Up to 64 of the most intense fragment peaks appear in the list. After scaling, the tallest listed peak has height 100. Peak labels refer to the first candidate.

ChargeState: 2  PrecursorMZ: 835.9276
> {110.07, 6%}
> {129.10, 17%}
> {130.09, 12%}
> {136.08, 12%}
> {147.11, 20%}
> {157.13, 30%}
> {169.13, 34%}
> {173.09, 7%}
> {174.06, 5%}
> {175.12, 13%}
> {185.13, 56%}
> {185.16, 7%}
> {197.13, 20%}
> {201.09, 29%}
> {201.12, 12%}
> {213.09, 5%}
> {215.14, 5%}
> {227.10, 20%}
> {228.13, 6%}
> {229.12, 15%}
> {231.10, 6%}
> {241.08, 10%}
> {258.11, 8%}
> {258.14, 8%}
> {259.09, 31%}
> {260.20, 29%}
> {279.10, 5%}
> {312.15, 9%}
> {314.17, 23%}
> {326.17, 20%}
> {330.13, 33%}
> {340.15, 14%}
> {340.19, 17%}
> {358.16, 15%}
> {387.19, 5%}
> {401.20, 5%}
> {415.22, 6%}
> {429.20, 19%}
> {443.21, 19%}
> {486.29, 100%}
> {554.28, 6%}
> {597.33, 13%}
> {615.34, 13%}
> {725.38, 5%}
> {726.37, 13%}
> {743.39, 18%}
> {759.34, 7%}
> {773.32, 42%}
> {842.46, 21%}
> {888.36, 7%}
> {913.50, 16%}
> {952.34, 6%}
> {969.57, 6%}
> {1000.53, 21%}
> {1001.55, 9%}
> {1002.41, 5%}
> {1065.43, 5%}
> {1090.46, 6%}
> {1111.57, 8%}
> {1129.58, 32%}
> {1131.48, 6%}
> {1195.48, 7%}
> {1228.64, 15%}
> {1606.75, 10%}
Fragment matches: 129.10 y1-H2O, 130.09 y1-NH3, 147.11 y1, 157.13 a2, 173.09 int(AE-CO), 185.13 b2, 201.09 int(AE), 201.12 int(EV-CO), 227.10 int(EP), 228.13 int(VQ), 229.12 int(EV), 231.10 int(EE-CO), 241.08 int(EE-H2O), 258.11 int(QE), 258.14 int(SAV), 259.09 int(EE), 260.20 y2, 314.17 b3, 330.13 int(AEE), 340.15 int(EEV-H2O), 340.19 int(PEI), 358.16 int(EEV), 387.19 int(VESA), 415.22 a4, 429.20 int(AEEV), 443.21 b4, 486.29 y4, 597.33 y5-H2O, 615.34 y5, 725.38 y6-H2O, 726.37 y6-NH3, 743.39 y6, 842.46 y7, 913.50 y8, 1000.53 y9, 1111.57 y10-H2O, 1129.58 y10, 1228.64 y11
Peptide call: IAEEVESAVQEPEIK (0.99)
Modifications: none
Chemical formula: C72H119N17O28
Calculated mass: 1669.8410 Da
Error: -0.2 ppm
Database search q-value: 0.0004
Order not shown by the fragments: I1-A2, P12-E13

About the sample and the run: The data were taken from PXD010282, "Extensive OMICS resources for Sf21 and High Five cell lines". The study covers Spodoptera frugiperda and Trichoplusia ni. Experimental condition: strain: Sf21; material: cells; extract: tryptic peptides, high pH reversed-phase prefractionated; method: MaxQuant Andromeda peak list, HCD FTMS. Digestion of the proteins employed trypsin. Fragment peaks have been charge-reduced to 1+ wherever their charge could be determined.